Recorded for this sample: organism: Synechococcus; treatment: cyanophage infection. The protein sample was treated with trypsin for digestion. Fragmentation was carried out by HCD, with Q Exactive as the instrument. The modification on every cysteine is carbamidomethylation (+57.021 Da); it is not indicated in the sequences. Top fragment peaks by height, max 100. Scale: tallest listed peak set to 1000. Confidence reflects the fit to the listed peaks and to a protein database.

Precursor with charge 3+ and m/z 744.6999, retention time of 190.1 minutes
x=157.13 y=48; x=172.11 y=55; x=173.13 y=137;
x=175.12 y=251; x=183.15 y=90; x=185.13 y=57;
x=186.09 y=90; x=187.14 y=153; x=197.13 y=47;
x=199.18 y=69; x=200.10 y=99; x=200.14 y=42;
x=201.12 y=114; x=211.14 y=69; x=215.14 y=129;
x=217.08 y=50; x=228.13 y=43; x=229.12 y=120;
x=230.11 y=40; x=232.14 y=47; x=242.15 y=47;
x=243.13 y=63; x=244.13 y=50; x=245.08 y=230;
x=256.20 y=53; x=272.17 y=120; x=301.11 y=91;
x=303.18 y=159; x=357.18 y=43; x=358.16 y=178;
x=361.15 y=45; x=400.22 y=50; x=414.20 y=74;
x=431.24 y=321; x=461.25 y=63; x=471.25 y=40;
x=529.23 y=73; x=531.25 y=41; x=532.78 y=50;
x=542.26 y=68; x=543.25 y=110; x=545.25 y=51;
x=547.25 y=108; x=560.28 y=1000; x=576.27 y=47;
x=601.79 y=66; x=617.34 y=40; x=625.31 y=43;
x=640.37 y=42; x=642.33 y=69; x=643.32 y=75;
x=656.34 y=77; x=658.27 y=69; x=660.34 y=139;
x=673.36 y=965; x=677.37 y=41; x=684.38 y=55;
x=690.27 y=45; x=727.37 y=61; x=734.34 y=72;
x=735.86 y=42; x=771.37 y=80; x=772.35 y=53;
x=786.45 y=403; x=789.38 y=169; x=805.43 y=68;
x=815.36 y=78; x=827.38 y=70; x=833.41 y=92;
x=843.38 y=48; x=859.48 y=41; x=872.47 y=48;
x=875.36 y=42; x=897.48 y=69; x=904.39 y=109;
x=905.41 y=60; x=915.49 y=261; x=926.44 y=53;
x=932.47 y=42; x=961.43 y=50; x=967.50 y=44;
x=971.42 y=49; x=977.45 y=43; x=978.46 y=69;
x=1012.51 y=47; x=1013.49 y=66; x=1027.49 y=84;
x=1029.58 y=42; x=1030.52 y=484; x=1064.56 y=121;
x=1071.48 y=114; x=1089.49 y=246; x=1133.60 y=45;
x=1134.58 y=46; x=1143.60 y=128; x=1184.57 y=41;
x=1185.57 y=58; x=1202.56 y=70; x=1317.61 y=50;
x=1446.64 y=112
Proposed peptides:
- TLGQM(ox)LEDGQLDELIEQQR 0.99
Calculated monoisotopic mass: 2231.0740 Da; Precursor mass error: +1.7 ppm; Bond coverage: 15 of 18; Observed mass: 2231.078 Da
Peak labels: {"175.12": "y1", "186.09": "int. GQ", "187.14": "a2", "197.13": "b2-18", "201.12": "int. LD-28", "215.14": "b2", "217.08": "int. ED-28", "229.12": "int. LD", "242.15": "int. QL", "243.13": "int. LE", "245.08": "int. ED", "301.11": "int. DGQ", "303.18": "y2", "357.18": "int. QLD", "358.16": "int. LED", "400.22": "b4", "414.20": "int. DGQL", "431.24": "y3", "471.25": "int. LDEL", "542.26": "y4-18", "543.25": "y4-17", "547.25": "b5", "560.28": "y4", "642.33": "b6-18", "656.34": "y5-17", "660.34": "b6", "673.36": "y5", "771.37": "b7-18", "772.35": "b7-17", "786.45": "y6", "789.38": "b7", "897.48": "y7-18", "915.49": "y7", "961.43": "b9", "1012.51": "y8-18", "1013.49": "y8-17", "1030.52": "y8", "1071.48": "b10-18", "1089.49": "b10", "1143.60": "y9", "1184.57": "b11-18", "1185.57": "b11-18 iso1", "1202.56": "b11", "1317.61": "b12", "1446.64": "b13"}